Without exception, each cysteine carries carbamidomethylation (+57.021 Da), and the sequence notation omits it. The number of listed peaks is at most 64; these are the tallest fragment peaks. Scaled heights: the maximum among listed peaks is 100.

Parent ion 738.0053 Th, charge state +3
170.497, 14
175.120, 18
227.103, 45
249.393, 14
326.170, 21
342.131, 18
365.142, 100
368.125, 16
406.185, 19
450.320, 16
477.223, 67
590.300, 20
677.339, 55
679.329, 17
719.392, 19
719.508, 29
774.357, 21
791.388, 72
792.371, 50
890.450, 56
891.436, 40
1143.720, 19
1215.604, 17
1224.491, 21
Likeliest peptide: GYM[Oxidation]ETGQVDPEVVNSIACAR
Match probability: 0.90
Error: +0.2 ppm
Backbone bonds with an ion: 9 of 19
Protein match: Probable GH family 25 lysozyme 4 (DDB_G0293492, Q54BQ8)
Position in protein: 49-68
Residues whose order the peaks leave open: G1-M3, E4-D9, P10-V12, C18-A19
Assignments:
m/z 175.120: y1
m/z 227.103: int PE
m/z 326.170: int PEV
m/z 342.131: int DPE
m/z 368.125: b3
m/z 406.185: y3
m/z 477.223: y4
m/z 590.300: y5
m/z 677.339: y6
m/z 774.357: y7-NH3
m/z 791.388: y7
m/z 890.450: y8
m/z 1215.604: y11

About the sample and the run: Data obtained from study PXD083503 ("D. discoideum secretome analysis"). In terms of species, the sample is from Dictyostelium discoideum. Sample conditions: material: culture supernatant (secretome); treatment: starvation; time: 6 h; medium: phosphate buffer-sorbitol with 100 µM CaCl2. The sample was digested using trypsin. Acquired on Q Exactive.